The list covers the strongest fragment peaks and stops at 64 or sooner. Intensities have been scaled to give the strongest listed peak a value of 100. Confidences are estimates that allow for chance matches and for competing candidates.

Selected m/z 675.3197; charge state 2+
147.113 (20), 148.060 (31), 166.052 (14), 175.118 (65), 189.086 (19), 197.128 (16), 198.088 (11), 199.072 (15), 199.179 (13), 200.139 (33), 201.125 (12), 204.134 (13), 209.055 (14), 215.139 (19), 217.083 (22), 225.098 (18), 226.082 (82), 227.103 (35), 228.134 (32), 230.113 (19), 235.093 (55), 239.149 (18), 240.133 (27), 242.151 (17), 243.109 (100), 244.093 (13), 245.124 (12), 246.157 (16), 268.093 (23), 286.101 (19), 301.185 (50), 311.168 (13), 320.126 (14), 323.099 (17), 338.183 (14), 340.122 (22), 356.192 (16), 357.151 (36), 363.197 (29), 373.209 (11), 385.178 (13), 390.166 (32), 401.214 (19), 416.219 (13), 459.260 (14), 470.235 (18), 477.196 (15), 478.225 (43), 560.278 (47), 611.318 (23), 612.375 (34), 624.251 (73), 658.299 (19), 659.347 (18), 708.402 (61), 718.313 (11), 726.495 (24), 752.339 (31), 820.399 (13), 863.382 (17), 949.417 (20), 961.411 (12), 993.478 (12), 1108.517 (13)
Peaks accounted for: 148.06 (y(1)+) | 235.09 (y(2)+) | 624.25 (y(5)+) | 752.34 (y(6)+) | 243.11 (b(2)+) | 357.15 (b(3)+) | 470.24 (b(4)+) | 217.08 (y(2)-H2O+) | 863.38 (y(7)-NH3+) | 225.10 (b(2)-H2O+) | 226.08 (b(2)-NH3+) | 340.12 (b(3)-NH3+) | 356.19 (int. QNI) | 390.17 (int. PEY) | 477.20 (int. PEYS)
Possible peptides:
- NQNIQKPEYSE [99%]
PTMs: none
Chemical formula: C57H88N16O22
Calculated monoisotopic mass: 1348.6259 Da
Precursor mass error: -0.8 ppm
Protein match: Mitochondrial genome maintenance exonuclease 1 (MGME1, Q9BQP7)
Residues: 334-344
Organism: Homo sapiens
Precursor neutral mass: 1348.625 Da
Residues whose order the peaks leave open: N1-Q2, P7-Y9

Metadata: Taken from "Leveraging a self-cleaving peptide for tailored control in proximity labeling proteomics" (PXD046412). The sample was taken from Homo sapiens. Proteolysis was carried out with trypsin. Mass spectrometer: Q Exactive HF. Charge deconvolution was applied to those fragments whose charge was readable.